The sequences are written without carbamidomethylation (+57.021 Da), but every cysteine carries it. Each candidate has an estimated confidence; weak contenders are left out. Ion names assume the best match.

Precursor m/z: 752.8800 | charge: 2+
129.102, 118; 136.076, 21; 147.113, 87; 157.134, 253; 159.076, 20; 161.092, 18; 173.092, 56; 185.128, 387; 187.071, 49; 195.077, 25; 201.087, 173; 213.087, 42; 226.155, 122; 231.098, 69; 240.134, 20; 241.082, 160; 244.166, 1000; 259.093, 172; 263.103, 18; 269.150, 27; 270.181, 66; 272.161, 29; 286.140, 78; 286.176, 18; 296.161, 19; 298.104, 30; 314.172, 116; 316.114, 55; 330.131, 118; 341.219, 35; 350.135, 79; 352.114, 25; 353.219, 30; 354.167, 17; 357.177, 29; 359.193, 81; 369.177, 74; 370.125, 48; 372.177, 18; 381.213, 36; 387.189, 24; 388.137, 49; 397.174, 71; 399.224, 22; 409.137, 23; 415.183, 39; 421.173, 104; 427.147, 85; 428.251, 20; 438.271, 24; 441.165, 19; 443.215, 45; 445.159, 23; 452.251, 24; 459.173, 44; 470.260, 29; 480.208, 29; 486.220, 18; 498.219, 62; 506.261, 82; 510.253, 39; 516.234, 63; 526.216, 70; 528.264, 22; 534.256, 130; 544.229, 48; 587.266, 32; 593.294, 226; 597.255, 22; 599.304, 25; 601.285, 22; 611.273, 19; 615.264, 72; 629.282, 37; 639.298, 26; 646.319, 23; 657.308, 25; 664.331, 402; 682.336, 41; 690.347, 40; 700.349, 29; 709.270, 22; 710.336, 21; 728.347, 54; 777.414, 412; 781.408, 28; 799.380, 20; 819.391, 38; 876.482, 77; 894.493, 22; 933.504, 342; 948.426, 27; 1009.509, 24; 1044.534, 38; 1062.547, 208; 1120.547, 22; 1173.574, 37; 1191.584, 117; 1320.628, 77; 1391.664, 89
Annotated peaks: y1 147.11, y2 244.17, y3 359.19, y4 506.26, y5 593.29, y6 664.33, y7 777.41, y8 876.48, y9 933.50, y10 1062.55, y11 1191.58, y12 1320.63, y13 1391.66, b2 185.13, b3 314.17, b4 443.22, b6 629.28, b7 728.35, y1-H2O 129.10, y2-H2O 226.16, y6-H2O 646.32, y10-H2O 1044.53, y11-H2O 1173.57, b3-H2O 296.16, b6-H2O 611.27, b7-H2O 710.34, a2 157.13, a3 286.18, a6 601.29, a7 700.35, internal AS 159.08, internal AE-CO 173.09, internal EG 187.07, internal AE 201.09, internal DP 213.09, internal EE-CO 231.10, internal EE-H2O 241.08, internal EE 259.09, internal FD 263.10, internal GVI 270.18, internal IAS 272.16, internal EGV 286.14, internal EEG-H2O 298.10, internal EEG 316.11, internal AEE 330.13, internal GVIA 341.22, internal SFD 350.14, internal EEE-H2O 370.13, internal EEE 388.14, internal EGVI 399.22, internal EEGV 415.18, internal ASFD 421.17, internal EEEG 445.16, internal AEEE 459.17
Peptide call: IAEEEGVIASFDPK - 99%
Mods: none; Molecular formula: C67H105N15O24; Calculated monoisotopic mass: 1503.7457 Da; Mass error: -0.2 ppm; Cleavages seen: 13 of 13; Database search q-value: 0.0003; Order not shown by the fragments: none

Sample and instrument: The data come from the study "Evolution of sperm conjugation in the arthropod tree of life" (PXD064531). Conditions of this sample: organism: Cuerna striata; material: spermatostyles (pooled from several males); extract: SDS-PAGE gel slice, in-gel tryptic digest; fraction: gel slice 4. Proteins were cut into peptides with trypsin. Source instrument: Orbitrap Fusion Lumos.